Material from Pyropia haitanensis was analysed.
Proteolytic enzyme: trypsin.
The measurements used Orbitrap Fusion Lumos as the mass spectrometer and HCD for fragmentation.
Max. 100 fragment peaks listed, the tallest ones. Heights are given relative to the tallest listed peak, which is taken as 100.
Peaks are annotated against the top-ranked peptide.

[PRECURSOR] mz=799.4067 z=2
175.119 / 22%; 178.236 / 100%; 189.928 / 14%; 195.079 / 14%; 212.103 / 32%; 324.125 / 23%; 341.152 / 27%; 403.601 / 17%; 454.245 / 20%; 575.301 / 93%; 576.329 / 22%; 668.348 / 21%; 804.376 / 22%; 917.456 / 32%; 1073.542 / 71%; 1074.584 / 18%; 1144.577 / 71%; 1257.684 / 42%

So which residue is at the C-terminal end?
Arginine, i.e. R.

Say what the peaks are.
175.119: y1 +R | 575.301: y5 | 804.376: y7 +ND | 917.456: y8 +L | 1073.542: y10 +GV | 1144.577: y11 +A | 1257.684: y12 +L | 212.103: b2 +NP | 341.152: b3 +E | 195.079: b2-NH3 | 324.125: b3-NH3

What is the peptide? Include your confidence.
1) NPELAGVLNDPATMR [99%]

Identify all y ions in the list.
y1, y5, y7, y8, y10, y11 and y12.

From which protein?
Uncharacterized protein (I4F81_001853, A0ACC3BNC6, Pyropia yezoensis), residues 236 to 250.

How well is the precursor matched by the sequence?
m/z (calc) = 799.4038; error = +3.7 ppm.

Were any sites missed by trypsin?
Missed cleavages: none.